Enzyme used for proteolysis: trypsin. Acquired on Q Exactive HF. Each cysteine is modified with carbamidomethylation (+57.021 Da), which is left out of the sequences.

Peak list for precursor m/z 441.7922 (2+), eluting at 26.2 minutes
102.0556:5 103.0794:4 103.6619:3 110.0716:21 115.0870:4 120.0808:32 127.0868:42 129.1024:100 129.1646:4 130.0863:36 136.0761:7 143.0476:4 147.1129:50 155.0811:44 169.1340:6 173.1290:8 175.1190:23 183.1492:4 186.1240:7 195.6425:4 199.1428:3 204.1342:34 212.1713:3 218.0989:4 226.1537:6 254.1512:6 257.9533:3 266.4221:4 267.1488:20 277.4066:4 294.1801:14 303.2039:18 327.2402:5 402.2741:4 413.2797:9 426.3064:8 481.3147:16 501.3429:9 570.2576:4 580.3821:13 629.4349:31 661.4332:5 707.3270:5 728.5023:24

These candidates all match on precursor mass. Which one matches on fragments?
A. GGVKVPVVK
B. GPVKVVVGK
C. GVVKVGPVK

The answer is B. In terms of matched b and y ions, the counts are 2 for A, 12 for B and 2 for C.

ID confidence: 0.99
Peak annotations: 127.0868 (a2), 129.1024 (y1-H2O), 130.0863 (y1-NH3), 147.1129 (y1), 155.0811 (b2), 186.1240 (y2-H2O), 199.1428 (VV internal), 204.1342 (y2), 226.1537 (a3), 254.1512 (b3), 303.2039 (y3), 327.2402 (VKV internal), 402.2741 (y4), 413.2797 (y8++), 426.3064 (VKVV internal), 481.3147 (b5), 501.3429 (y5), 580.3821 (b6), 629.4349 (y6), 661.4332 (b7-H2O), 728.5023 (y7)